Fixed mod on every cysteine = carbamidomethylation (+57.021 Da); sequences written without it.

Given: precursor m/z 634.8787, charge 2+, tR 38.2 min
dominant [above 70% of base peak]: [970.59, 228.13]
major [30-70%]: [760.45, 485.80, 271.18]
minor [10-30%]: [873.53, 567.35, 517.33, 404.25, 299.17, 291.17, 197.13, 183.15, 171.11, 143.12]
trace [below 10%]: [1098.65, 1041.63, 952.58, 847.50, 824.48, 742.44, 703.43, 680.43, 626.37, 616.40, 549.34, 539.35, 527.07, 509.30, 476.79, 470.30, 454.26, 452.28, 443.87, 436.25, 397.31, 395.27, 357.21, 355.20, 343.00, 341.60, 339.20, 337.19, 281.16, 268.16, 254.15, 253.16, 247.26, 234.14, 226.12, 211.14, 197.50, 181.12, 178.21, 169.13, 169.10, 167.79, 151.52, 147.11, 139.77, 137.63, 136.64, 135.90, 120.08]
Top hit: GLGAPIGSVLLGSK (prob. 99%)
Monoisotopic mass: 1267.7500 Da
Mass error: -5.6 ppm
Cleavages seen: 12 of 13
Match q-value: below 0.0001
Protein match: Threonine aldolase (Fjoh_2554, A5FGT9)
Position in protein: 202-215
Organism: Flavobacterium johnsoniae
Marked peaks:
143.12  a2
147.11  y1
169.10  AP internal
171.11  b2
183.15  PI-CO internal
211.14  PI internal
226.12  GAP internal
228.13  b3
234.14  y2
268.16  PIG internal
271.18  a4
281.16  b4-H2O
291.17  y3
299.17  b4
339.20  LGAP internal
355.20  PIGS internal
357.21  IGSV internal
404.25  y4
454.26  PIGSV internal
476.79  y10-H2O++
485.80  y10++
509.30  b6
517.33  y5
567.35  PIGSVL internal
616.40  y6
626.37  parent-NH3++
703.43  y7
742.44  y8-H2O
760.45  y8
847.50  b10-H2O
873.53  y9
952.58  y10-H2O
970.59  y10
1041.63  y11
1098.65  y12

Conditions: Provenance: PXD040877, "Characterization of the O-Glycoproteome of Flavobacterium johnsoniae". The biological material was derived from Flavobacterium johnsoniae UW101. Experimental condition: strain: UW101; material: soluble fraction; extract: SDS-PAGE gel bands, trypsin digest. The digesting enzyme was trypsin. Which instrument? Orbitrap Fusion Lumos.